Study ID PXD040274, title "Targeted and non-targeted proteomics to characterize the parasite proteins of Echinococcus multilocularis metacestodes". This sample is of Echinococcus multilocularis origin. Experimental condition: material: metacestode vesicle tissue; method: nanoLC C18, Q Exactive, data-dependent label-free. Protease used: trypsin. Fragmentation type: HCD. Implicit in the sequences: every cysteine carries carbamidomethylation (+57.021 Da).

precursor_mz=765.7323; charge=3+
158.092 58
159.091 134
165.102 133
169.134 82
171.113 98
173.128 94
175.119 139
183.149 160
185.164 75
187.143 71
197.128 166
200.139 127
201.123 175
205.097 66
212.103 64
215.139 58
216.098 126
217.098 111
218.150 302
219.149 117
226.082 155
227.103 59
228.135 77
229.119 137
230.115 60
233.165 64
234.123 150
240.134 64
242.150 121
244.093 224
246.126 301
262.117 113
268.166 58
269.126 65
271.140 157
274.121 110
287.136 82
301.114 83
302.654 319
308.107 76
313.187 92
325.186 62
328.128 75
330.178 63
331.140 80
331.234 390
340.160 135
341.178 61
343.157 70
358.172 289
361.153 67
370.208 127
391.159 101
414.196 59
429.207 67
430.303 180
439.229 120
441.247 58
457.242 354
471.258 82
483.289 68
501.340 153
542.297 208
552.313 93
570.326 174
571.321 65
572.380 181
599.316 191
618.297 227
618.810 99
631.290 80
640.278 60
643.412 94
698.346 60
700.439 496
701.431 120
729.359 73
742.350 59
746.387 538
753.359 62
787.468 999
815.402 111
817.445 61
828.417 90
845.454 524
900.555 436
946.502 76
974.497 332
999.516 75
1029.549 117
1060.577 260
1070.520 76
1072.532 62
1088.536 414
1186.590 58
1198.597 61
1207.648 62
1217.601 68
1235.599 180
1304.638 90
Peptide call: KGDQLGFVENFCLSGAAAVIAK (prob. 0.99)
Elemental formula: C102H163N27O31S
Cleavages seen: 17 of 21
Protein: ADP/ATP translocase (A0A068Y8Z3)
Protein positions: 41-62
Taxon: Echinococcus multilocularis
Observed mass: 2294.175 Da
Interpreted peaks:
  218.150 y2
  331.234 y3
  430.303 y4
  501.340 y5
  572.380 y6
  643.412 y7
  700.439 y8
  787.468 y9
  900.555 y10
  1060.577 y11
  1207.648 y12
  429.207 b4
  542.297 b5
  599.316 b6
  746.387 b7
  845.454 b8
  974.497 b9
  1088.536 b10
  1235.599 b11
  618.297 b11^2+
  200.139 y2-H2O
  201.123 y2-NH3
  729.359 b7-NH3
  828.417 b8-NH3
  1070.520 b10-H2O
  1217.601 b11-H2O
  571.321 a6
  946.502 a9
  171.113 int. LG
  205.097 int. GF
  216.098 int. SGA
  229.119 int. VE
  234.123 int. NF-CO
  242.150 int. QL
  244.093 int. DQ
  246.126 int. CL-CO
  262.117 int. NF
  271.140 int. GAAA
  274.121 int. CL
  287.136 int. SGAA
  301.114 int. GDQ
  308.107 int. FC
  313.187 int. AAAV
  361.153 int. CLS
  391.159 int. ENF
  414.196 int. GDQL